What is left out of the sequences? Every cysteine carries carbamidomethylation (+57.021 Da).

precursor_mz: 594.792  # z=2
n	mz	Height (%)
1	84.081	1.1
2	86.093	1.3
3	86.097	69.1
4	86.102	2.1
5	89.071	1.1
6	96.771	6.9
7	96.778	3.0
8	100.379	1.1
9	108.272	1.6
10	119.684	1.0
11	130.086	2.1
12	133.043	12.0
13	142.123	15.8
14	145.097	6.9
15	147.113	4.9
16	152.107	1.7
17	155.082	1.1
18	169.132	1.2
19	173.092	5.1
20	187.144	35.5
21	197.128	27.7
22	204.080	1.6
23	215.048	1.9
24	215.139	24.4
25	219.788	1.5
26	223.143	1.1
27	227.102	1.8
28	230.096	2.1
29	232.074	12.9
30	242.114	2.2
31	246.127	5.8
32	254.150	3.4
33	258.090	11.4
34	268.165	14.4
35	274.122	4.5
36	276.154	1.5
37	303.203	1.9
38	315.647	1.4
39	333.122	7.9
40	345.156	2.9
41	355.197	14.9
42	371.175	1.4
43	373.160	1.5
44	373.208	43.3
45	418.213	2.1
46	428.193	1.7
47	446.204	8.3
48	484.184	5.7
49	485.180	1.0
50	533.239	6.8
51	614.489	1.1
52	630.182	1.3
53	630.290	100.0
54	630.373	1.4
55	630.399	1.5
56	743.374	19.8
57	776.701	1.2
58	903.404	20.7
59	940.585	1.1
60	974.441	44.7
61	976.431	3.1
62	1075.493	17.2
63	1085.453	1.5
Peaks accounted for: 84.081 is imm. K-NH3; 86.097 is imm. L/I; 130.086 is y1-NH3; 133.043 is imm. C(cam); 145.097 is int(TA-CO); 147.113 is y1; 155.082 is int(TA-H2O); 173.092 is int(TA); 187.144 is a2; 197.128 is b2-H2O; 204.080 is int(AC-CO); 215.139 is b2; 227.102 is int(PE); 230.096 is int(PC-CO); 232.074 is int(AC); 246.127 is int(CI-CO); 258.090 is int(PC); 268.165 is b3-H2O; 274.122 is int(CI); 276.154 is y2; 315.647 is y5²⁺; 333.122 is int(TAC); 345.156 is int(ACI); 355.197 is y3-H2O; 371.175 is int(CIP); 373.208 is y3; 418.213 is a4; 428.193 is b4-H2O; 446.204 is b4; 484.184 is int(PCPE); 533.239 is y4; 630.290 is y5; 743.374 is y6; 903.404 is y7; 974.441 is y8; 1075.493 is y9
Peptide call: ITACIPCPEK
How sure: almost certain
PTMs: only the fixed ones
Formula: C50H85N13O16S2
Explained intensity: 90%

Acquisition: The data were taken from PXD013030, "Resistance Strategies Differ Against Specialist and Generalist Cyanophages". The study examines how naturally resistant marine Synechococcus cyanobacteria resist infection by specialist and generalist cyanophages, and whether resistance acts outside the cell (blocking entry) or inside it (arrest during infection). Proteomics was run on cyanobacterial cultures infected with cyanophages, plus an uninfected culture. Experimental condition: organism: Synechococcus; treatment: cyanophage infection. Proteolytic enzyme: trypsin. Spectra from Q Exactive, fragmentation method HCD.